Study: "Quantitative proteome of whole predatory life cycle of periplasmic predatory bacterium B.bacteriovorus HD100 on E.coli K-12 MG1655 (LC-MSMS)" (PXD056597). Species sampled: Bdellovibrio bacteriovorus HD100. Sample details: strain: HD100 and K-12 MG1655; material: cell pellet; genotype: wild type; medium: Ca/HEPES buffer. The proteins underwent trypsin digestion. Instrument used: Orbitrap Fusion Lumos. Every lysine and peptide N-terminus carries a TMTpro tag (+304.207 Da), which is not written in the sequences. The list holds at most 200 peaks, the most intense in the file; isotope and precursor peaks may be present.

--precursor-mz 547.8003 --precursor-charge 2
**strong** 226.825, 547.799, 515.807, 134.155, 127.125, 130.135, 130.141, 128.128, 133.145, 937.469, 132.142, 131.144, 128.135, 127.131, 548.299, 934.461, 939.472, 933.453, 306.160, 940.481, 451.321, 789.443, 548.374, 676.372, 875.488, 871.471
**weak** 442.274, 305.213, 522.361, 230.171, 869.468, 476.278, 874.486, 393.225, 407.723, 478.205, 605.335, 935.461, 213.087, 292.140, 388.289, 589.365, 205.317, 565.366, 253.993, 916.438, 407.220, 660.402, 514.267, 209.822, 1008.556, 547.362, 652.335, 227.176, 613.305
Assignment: GNIAEMR
Confidence: 0.90
Monoisotopic mass: 1093.5875 Da
Error: -1.3 ppm
Intensity explained: 52%
Backbone bonds with an ion: 4 of 6
Taxon: Bdellovibrio bacteriovorus
Order taken from the database: G1-N2, M6-R7
Explained peaks: 127.125 (reporter) | 127.131 (reporter) | 128.128 (reporter) | 128.135 (reporter) | 130.135 (reporter) | 130.141 (reporter) | 131.144 (reporter) | 132.142 (reporter) | 133.145 (reporter) | 134.155 (reporter) | 305.213 (cleaved tag) | 306.160 (y2) | 476.278 (b2) | 547.799 (parent++) | 548.299 (parent++ isotope) | 589.365 (b3) | 660.402 (b4) | 789.443 (b5)